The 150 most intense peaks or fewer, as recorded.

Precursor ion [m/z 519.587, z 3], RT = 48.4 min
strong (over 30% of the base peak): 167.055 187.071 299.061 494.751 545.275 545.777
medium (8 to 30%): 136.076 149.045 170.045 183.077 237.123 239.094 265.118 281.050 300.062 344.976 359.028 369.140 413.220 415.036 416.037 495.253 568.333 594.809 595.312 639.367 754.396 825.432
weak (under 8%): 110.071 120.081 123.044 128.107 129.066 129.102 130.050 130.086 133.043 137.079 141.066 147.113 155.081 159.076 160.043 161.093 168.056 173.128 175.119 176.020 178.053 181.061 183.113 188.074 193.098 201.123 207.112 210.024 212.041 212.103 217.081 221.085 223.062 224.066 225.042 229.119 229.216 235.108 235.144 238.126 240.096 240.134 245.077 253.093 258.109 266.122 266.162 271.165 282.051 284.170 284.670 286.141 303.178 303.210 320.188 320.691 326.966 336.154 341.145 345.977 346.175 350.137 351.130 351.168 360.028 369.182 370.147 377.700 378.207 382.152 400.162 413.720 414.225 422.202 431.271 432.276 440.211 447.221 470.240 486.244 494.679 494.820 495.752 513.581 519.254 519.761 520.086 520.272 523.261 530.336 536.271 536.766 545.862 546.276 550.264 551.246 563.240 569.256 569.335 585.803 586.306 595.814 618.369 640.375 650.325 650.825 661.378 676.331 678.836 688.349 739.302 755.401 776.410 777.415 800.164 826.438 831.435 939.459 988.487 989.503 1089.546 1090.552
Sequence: (pyro)-QAGEVTYADAHKQR
Match confidence: near certain
Elemental formula: C66H101N21O23; Protein match: Serine-arginine protein 55 (B52, P26686); Protein positions: 142-155
Ions assigned: 175.119 y1, 303.178 y2, 431.271 y3, 568.333 y4, 284.670 y4²⁺, 639.367 y5, 320.188 y5²⁺, 754.396 y6, 377.700 y6²⁺, 825.432 y7, 413.220 y7²⁺, 988.487 y8, 494.751 y8²⁺, 1089.546 y9, 545.275 y9²⁺, 594.809 y10²⁺, 183.077 b2, 369.140 b4, 569.256 b6, 536.271 y9-H2O²⁺, 536.766 y9-NH3²⁺, 585.803 y10-H2O²⁺, 650.325 y11-H2O²⁺, 678.836 y12-H2O²⁺, 351.130 b4-H2O, 551.246 b6-H2O, 155.081 a2, 212.103 a3, 341.145 a4, 513.581 parent-H2O³⁺, 240.096 internal AGE-H2O, 258.109 internal AGE, 286.141 internal GEV, 336.154 internal TYA, 350.137 internal YAD, 110.071 imm H, 136.076 imm Y, 137.079 imm Y 13C, 320.691 y5²⁺ 13C, 370.147 b4 13C, 413.720 y7²⁺ 13C, 414.225 y7²⁺ 13C2, 432.276 y3 13C, 495.253 y8²⁺ 13C, 495.752 y8²⁺ 13C2, 545.777 y9²⁺ 13C, 546.276 y9²⁺ 13C2, 569.335 y4 13C, 586.306 y10-H2O²⁺ 13C, 595.312 y10²⁺ 13C, 595.814 y10²⁺ 13C2, 640.375 y5 13C, 650.825 y11-H2O²⁺ 13C, 755.401 y6 13C, 826.438 y7 13C, 1090.552 y9 13C

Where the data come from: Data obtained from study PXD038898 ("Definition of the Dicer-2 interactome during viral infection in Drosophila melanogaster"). The sample analysed here came from Drosophila melanogaster. Proteolytic enzyme: trypsin. Analysis was carried out on Q Exactive.